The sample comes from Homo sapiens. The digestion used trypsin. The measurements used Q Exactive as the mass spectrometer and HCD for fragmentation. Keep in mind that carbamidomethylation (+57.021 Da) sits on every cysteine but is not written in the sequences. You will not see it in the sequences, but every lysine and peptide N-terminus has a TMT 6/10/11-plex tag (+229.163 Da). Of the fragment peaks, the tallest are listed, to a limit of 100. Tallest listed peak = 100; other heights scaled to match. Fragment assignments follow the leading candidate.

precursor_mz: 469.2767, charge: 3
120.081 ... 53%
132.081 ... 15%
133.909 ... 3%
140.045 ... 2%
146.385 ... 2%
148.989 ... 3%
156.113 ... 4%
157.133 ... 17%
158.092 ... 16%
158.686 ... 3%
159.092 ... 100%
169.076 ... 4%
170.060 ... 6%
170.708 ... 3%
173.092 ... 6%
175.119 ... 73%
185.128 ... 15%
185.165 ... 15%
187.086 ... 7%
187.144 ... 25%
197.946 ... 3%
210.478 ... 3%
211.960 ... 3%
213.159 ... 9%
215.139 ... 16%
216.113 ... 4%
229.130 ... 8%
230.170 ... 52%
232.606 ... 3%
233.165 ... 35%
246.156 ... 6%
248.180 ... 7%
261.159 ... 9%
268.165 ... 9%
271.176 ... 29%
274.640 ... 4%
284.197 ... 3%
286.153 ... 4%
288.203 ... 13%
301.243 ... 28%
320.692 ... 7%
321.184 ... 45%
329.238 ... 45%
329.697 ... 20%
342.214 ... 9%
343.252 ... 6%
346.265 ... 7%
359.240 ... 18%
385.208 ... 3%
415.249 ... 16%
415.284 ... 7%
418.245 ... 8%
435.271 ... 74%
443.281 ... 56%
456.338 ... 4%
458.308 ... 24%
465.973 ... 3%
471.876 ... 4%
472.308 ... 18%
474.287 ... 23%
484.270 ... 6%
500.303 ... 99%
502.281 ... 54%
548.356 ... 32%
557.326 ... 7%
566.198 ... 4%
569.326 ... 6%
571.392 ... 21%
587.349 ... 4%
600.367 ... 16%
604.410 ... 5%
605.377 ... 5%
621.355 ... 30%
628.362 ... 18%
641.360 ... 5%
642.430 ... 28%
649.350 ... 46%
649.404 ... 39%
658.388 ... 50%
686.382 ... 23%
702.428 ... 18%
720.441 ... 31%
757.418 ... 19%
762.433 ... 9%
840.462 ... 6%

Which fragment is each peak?
y1+ at 175.119; y2+ at 288.203; y3+ at 435.271; y4+ at 548.356; y5+ at 649.404; y6+ at 720.441; b1+ at 329.238; b2+ at 443.281; b3+ at 500.303; b4+ at 686.382; b5+ at 757.418; y1-NH3+ at 158.092; y2-NH3+ at 271.176; y3-NH3+ at 418.245; y6-H2O+ at 702.428; b6-H2O+ at 840.462; a1+ at 301.243; a2+ at 415.284; a3+ at 472.308; a4+ at 658.388; int. AT at 173.092; int. TL-CO at 187.144; int. TL at 215.139; int. LF-CO at 233.165; int. LF at 261.159; immonium F at 120.081; immonium W at 159.092; cleaved tag at 230.170

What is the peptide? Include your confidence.
VNGWATLFLR
Match confidence: 99%

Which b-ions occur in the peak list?
b1, b2, b3, b4 and b5.

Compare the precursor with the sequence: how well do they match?
Expected m/z 469.2766; deviation +0.1 ppm.